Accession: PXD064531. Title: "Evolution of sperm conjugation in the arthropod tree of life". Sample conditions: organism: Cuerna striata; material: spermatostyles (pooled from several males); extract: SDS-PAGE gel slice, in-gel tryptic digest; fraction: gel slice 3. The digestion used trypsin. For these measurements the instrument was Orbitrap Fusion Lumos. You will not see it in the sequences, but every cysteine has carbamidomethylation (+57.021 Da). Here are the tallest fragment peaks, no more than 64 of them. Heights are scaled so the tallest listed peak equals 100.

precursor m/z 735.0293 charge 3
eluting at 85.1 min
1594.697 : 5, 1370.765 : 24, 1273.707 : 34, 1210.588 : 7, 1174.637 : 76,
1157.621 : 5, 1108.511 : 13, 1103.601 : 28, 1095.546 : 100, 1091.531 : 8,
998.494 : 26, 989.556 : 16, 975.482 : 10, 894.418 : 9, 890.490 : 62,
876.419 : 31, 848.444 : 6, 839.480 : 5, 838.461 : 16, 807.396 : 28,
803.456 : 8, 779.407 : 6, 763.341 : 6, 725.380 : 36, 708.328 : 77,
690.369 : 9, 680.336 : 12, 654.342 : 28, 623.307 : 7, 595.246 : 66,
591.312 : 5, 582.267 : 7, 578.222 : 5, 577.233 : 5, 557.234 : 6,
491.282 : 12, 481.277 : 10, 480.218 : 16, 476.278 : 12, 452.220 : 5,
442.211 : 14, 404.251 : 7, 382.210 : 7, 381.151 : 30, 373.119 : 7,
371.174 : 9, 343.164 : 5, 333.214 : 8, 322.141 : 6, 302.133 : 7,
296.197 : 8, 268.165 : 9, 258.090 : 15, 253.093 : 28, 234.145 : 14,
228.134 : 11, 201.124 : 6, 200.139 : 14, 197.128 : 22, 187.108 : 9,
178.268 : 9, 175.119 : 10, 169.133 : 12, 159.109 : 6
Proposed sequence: DHQVDIVSVDPCLAYSAVSK 0.99
Precursor error: +1.5 ppm
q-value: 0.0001
Residues the ladder does not order: D1-H2, S19-K20
Fragment ions: internal-VS 187.108, internal-QV-CO 200.139, internal-QV 228.134, y2+ 234.145, b2+ 253.093, internal-PC 258.090, internal-SVD 302.133, internal-AYS 322.141, y3+ 333.214, internal-PCL 371.174, internal-DPC 373.119, b3+ 381.151, y4+ 404.251, internal-PCLA 442.211, a4+ 452.220, b4+ 480.218, y5+ 491.282, b5-H2O+ 577.233, b5-NH3+ 578.222, b5+ 595.246, y6+ 654.342, a6+ 680.336, b6+ 708.328, y7+ 725.380, a7+ 779.407, b7+ 807.396, y8+ 838.461, b8-H2O+ 876.419, b8+ 894.418, b9-H2O+ 975.482, y9+ 998.494, y10+ 1095.546, b10+ 1108.511, y11+ 1210.588